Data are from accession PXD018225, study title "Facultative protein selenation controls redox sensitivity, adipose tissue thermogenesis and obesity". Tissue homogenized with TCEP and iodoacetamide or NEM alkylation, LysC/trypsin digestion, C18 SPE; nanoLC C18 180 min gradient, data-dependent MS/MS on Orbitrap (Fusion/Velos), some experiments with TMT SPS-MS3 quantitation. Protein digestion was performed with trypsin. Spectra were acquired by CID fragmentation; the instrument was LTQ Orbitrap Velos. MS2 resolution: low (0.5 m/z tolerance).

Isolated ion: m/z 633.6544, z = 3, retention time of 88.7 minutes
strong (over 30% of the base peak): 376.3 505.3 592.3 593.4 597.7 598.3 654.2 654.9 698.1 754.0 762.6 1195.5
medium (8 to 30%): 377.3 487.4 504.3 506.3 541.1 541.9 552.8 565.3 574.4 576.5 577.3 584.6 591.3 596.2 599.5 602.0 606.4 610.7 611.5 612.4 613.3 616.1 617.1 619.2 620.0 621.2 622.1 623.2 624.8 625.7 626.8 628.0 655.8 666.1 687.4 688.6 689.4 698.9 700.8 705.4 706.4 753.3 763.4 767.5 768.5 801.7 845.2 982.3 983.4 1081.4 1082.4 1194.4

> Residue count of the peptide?
Length: 13 residues.

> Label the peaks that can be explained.
592.3 y3, 698.1 y10++ or b11++, 376.3 y1, 654.2 b10++, 762.6 b12++, 505.3 y2, 593.4 y3 isotope, 597.7 b9++, 1081.4 b8, 1194.4 b9, 705.4 y4, 377.3 y1 isotope, 506.3 y2 isotope, 982.3 b7, 687.4 y4-H2O, 541.1 y7++ or b8++, 576.5 y8++, 706.4 y4 isotope

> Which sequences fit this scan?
{"C(+125.05)EFQDAYVLLSEK(+229.16)": "very strong"}